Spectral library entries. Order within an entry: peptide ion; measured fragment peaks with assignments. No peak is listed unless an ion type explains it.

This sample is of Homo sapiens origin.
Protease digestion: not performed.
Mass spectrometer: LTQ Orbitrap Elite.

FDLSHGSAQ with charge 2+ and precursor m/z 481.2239
218.1139[0.16] "y2"
235.1079[0.12] "a2"
263.1028[0.25] "b2"
472.2199[0.44] "prec-18^2"
586.2597[0.32] "y6"
699.3433[0.75] "y7"
744.3318[0.37] "b7"
797.3578[0.19] "b8-18"
815.3696[1.00] "b8"
Conf.: very high, 98%

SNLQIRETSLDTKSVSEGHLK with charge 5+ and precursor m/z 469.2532
185.0559[0.02] "b2-17"
202.0829[0.11] "b2"
227.6429[0.04] "y4^2"
298.1403[0.03] "b3-17"
315.1671[0.08] "b3"
335.6800[0.02] "y6^2"
362.5373[1.00] "y10^3"
426.1993[0.16] "b4-17"
428.7307[0.05] "y8^2"
438.5742[0.05] "y12^3"
454.2780[0.03] "y4"
501.2677[0.03] "y14^3"
543.3022[0.10] "y10^2"
587.3157[0.03] "b16^3"
591.8107[0.03] "y11-18^2"
596.3157[0.03] "y16^3"
600.8160[0.25] "y11^2"
620.3218[0.03] "b11-18^2"
620.8126[0.06] "b11-17^2"
629.3267[0.16] "b11^2"
634.0109[0.17] "y17^3"
657.3582[0.06] "y12^2"
670.3537[0.03] "y6"
676.6974[0.05] "y18^3"
700.8741[0.04] "y13^2"
Conf.: very high, 99%